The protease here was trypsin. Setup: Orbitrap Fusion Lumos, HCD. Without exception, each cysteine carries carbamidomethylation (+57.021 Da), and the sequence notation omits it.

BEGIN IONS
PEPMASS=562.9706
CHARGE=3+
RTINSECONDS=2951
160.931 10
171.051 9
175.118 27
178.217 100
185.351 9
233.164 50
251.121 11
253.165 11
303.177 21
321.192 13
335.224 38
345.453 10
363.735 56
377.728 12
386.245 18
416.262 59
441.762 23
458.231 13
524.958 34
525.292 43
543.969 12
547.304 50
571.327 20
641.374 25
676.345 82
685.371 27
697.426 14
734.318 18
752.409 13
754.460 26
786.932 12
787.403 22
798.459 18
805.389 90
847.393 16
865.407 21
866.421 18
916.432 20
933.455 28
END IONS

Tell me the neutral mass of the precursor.
1685.890 Da, the result of (m/z minus 1.00728) times 3.

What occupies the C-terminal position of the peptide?
Arginine, R.

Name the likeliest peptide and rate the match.
LREK[+114.0429]LQEEMLQR (prob. 99%)

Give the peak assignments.
* 175.118 = y1 +R
* 303.177 = y2 +Q
* 416.262 = y3 +L
* 547.304 = y4 +M
* 676.345 = y5 +E
* 805.389 = y6 +E
* 933.455 = y7 +Q
* 787.403 = y11^2+
* 641.374 = b4
* 321.192 = b4^2+
* 754.460 = b5 +L
* 377.728 = b5^2+
* 441.762 = b6^2+ +Q
* 253.165 = b2-NH3

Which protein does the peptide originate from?
Vimentin (VIM, P08670), residues 185 to 196.

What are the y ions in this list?
y1, y2, y3, y4, y5, y6, y7 and y11.

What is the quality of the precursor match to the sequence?
Referenced to the computed m/z of 562.9700, the error is +1.0 ppm.